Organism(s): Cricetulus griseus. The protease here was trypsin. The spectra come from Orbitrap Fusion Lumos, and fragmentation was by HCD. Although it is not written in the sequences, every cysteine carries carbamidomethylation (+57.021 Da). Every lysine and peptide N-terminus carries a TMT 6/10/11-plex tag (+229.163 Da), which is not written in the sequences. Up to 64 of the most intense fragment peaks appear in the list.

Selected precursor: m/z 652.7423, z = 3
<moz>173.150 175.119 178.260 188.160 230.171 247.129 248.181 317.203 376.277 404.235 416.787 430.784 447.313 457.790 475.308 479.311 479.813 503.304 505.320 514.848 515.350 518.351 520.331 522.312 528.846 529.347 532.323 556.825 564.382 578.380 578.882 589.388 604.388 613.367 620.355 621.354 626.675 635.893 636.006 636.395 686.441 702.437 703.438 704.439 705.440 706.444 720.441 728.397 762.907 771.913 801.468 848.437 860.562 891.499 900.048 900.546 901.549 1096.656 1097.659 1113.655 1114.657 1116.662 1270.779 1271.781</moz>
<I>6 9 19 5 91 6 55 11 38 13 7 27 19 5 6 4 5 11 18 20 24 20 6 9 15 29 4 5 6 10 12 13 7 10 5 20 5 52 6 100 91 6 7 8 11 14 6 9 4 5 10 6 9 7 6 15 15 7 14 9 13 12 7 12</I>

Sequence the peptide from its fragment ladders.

The precursor appears at m/z 652.7423 with charge 3+; its neutral mass is 1955.205 Da.

The y ladder begins at 19.018 (water plus a proton) and is read from the C-terminus:
y1 376.277: +357.259 = K(+229.16)
y2 447.313: +71.036 = A
y3 518.351: +71.038 = A
y4 589.388: +71.037 = A
y5 686.441: +97.053 = P
y6 801.468: +115.027 = D
y? 1096.656: +295.188 = an unresolved gap
From the last y ion to the intact peptide (MH+): 859.56 = an unresolved gap

b series, reading in from the N-terminus, initial value a proton (1.007):
b1 317.203: +316.196 = S with the terminal +229.16
b2 404.235: +87.032 = S
b3 503.304: +99.069 = V
b4 860.562: +357.258 = K(+229.16)
b? 1270.779: +410.217 = an unresolved gap

What the steps support is SSVK[295.188]DPAAAK; they leave the rest open.

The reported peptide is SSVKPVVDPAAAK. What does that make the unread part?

Gap 295.188 -> PVV (295.190)
Whole peptide: calculated 1955.202 Da, measured 1955.205.

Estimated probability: 0.99
Peak assignments: {"y1": 376.277, "y2": 447.313, "y3": 518.351, "y4": 589.388, "y5": 686.441, "y6": 801.468, "y9": 1096.656, "b1": 317.203, "b2": 404.235, "b3": 503.304, "b4": 860.562, "b4^2": 430.784, "b5^2": 479.311, "b6^2": 528.846, "b7^2": 578.380, "b8": 1270.779, "b8^2": 635.893, "b6-NH3^2": 520.331, "a3": 475.308, "cleaved tag": 230.171, "b5^2 M+1": 479.813, "b7^2 M+1": 578.882}